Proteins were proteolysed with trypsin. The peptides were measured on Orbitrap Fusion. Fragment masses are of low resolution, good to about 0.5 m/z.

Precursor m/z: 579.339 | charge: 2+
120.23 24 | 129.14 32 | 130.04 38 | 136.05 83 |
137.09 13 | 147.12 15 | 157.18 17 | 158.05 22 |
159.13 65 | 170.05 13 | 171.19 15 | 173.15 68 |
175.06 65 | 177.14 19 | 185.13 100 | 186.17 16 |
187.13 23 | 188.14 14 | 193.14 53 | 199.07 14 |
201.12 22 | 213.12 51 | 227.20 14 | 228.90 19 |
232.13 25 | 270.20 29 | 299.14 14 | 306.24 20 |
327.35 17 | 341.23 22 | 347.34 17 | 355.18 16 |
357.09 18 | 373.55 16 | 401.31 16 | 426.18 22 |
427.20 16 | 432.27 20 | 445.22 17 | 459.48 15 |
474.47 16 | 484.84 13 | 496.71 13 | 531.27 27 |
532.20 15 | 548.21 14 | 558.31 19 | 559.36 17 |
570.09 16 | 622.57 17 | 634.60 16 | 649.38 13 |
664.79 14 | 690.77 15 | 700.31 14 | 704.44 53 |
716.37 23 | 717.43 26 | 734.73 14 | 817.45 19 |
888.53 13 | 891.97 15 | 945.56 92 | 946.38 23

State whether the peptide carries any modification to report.
None.

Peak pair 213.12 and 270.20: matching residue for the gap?
Difference 57.08, in line with glycine (G) (residue mass 57.02).

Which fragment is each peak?
y1 +R 175.06 | y2 +M 306.24 | y4 +IE 548.21 | y6 +GV 704.44 | y7 +I 817.45 | y8 +A 888.53 | y9 +G 945.56 | b2 +VL 213.12 | b3 +G 270.20 | b4 +A 341.23 | y4-NH3 531.27 | a2 185.13 | y9 isotope 946.38

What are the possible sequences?
1. VLGAIGVIEMR - 99%

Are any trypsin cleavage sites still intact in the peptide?
Zero missed sites.